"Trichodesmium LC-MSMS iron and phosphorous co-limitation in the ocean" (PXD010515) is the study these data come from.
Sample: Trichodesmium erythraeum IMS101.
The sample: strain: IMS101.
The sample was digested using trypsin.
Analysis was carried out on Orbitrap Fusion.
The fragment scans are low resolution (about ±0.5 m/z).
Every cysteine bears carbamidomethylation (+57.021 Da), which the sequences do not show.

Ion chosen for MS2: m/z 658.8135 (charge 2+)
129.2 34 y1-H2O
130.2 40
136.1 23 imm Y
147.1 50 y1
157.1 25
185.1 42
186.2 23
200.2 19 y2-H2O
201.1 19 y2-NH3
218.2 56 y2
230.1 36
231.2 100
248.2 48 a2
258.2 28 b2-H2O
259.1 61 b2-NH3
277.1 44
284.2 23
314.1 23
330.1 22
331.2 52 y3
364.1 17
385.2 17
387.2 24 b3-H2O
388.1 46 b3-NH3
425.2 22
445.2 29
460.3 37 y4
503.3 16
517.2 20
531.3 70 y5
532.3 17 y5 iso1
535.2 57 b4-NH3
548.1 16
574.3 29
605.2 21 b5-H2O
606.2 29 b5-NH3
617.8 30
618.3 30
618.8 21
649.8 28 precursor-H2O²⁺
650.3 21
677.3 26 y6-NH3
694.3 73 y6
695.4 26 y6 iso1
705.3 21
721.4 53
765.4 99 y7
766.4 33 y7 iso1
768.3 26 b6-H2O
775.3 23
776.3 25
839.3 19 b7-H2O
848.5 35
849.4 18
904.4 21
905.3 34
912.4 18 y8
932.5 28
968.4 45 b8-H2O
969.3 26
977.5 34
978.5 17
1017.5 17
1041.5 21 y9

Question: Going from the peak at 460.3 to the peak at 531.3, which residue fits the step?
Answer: Subtraction gives 71.0, which matches the residue mass of alanine (A) (71.0).

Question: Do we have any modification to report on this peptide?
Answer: Yes, it is modified: oxidation on M4.

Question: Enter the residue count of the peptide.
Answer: Residues: 11.

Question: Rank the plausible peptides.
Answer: QFEM[Oxidation]AYAELAK
Confidence: firm, 99%

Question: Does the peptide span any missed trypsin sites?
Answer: Count: 0.